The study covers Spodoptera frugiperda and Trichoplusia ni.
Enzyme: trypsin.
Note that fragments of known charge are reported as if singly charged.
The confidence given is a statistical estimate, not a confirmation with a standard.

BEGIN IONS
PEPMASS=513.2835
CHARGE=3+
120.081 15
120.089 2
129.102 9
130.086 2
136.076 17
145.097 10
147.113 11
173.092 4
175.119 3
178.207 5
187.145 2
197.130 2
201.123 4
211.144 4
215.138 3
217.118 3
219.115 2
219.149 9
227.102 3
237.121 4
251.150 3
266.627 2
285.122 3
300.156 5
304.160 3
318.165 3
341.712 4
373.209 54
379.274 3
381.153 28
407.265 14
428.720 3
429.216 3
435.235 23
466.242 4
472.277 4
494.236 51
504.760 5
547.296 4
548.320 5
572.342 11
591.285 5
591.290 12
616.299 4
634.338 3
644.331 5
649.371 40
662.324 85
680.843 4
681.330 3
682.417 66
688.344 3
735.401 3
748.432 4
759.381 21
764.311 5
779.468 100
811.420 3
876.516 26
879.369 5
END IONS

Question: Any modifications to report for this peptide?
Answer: No, there is none to report.

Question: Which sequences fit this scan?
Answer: DQHLPAPPPLVPEK [99%]

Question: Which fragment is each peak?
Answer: 129.102 y1-H2O, 130.086 y1-NH3, 147.113 y1, 197.130 internal VP, 211.144 internal LP, 227.102 internal PE, 251.150 internal HL, 341.712 y6++, 373.209 y3, 381.153 b3, 407.265 internal PPLV, 428.720 b8++, 466.242 a4, 472.277 y4, 494.236 b4, 591.290 b5, 662.324 b6, 682.417 y6, 759.381 b7, 779.468 y7, 876.516 y8